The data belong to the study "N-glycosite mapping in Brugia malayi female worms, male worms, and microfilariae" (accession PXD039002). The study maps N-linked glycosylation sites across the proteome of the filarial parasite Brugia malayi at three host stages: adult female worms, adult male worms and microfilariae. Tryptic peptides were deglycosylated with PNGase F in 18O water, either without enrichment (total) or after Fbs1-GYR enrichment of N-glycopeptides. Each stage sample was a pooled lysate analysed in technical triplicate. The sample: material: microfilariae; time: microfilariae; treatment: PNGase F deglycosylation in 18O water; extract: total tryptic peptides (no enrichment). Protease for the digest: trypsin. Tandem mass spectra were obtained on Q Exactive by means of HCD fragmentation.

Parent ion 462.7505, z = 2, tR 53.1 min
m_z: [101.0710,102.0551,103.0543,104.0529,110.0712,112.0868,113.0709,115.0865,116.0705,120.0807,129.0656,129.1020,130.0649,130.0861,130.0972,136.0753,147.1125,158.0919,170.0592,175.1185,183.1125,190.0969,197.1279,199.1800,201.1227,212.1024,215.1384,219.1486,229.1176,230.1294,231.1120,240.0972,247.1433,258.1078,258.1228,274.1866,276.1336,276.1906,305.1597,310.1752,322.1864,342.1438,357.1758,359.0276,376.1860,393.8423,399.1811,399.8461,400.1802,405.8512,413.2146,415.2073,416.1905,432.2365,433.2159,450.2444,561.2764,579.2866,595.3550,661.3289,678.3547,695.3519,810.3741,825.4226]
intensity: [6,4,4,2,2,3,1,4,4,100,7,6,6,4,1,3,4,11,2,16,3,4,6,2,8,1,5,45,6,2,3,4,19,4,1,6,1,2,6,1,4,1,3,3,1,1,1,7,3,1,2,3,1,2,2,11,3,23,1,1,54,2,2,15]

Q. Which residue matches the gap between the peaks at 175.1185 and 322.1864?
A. The interval measures 147.0679 and matches phenylalanine (F), residue mass 147.0684.

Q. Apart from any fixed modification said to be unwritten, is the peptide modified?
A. Modifications to report: none.

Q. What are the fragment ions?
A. immonium Q at 101.07, immonium E at 102.06, immonium R-17 at 112.09, immonium F at 120.08, y1-17 at 158.09, y1 at 175.12, int VE-28 at 201.12, a2 at 219.15, int VE at 229.12, int EQ-18 at 240.10, b2 at 247.14, int EQ at 258.11, int QF at 276.13, y2-17 at 305.16, y2 at 322.19, int VEQ at 357.18, int FVE at 376.19, y6^2+ at 413.21, y3-18 at 432.24, y3-17 at 433.22, y3 at 450.24, y4-18 at 561.28, y4 at 579.29, y5-17 at 661.33, y5 at 678.35, y6 at 825.42

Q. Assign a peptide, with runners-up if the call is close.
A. VFVEQFR
How sure: 99%

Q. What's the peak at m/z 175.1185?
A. mz=175.1185; ion=y1; description=the last residue (R), charge 1+

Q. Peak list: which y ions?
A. y1, y2, y3, y4, y5 and y6.

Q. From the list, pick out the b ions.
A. b2.

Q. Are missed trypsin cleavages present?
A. There are none.